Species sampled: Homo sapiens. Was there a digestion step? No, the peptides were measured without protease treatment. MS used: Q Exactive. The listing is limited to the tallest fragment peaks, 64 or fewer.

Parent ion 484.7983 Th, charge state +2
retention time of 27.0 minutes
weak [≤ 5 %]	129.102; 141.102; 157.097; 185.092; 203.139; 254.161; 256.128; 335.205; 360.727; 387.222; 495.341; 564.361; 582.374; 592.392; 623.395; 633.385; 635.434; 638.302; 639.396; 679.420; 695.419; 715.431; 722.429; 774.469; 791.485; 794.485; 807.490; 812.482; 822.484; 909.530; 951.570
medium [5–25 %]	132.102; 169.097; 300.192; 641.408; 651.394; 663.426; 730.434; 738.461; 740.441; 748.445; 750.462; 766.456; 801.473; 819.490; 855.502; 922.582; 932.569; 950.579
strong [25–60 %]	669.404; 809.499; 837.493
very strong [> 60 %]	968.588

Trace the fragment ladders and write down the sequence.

The precursor sits at m/z 484.7983 with charge 2+, so the neutral mass is 967.582 Da.

The y-ion series, read from the C-terminus, with a start of 19.018 (water plus a proton):
y1 132.102: +113.084 = L/I
y2 203.139: +71.037 = A
y3 300.192: +97.053 = P
y4 387.222: +87.030 = S
y(n) 715.431: +328.209 = a gap, left open
y(n) 812.482: +97.051 = P
Intact peptide (MH+) less the final y ion: 156.11 = R

b ladder as read from the N-terminus, with a proton (1.007) as the base:
b2 254.161: +253.154 = a gap consistent with P + R
b4 495.341: +241.180 = a gap consistent with K + L/I
b5 582.374: +87.033 = S
b6 669.404: +87.030 = S
b7 766.456: +97.052 = P
b8 837.493: +71.037 = A
The last b ion falls 113.09 short of MH+ minus water, which corresponds to L/I

Combined: RP[241.180]SSPAL. These steps give only the mass of each gap. L is written for L/I.

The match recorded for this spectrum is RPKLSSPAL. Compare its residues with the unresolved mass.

241.180 = KL (calculated 241.179)
The peptide's calculated mass is 967.581 Da.

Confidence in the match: 99%
Peak annotations: prec 968.588, b8 837.493, a8 809.499, b6 669.404, b6-H2O 651.394, b8-H2O 819.490, y3 300.192, b7-H2O 748.445, b7 766.456, a7 738.461, internal PA 169.097, a6 641.408, y1 132.102, b5 582.374, b2 254.161, b4 495.341, internal PA-CO 141.102, b5-H2O 564.361, y8 812.482, y4 387.222, y2 203.139, internal SP 185.092, b6++ 335.205, y7 715.431, internal SP-CO 157.097, internal SPA 256.128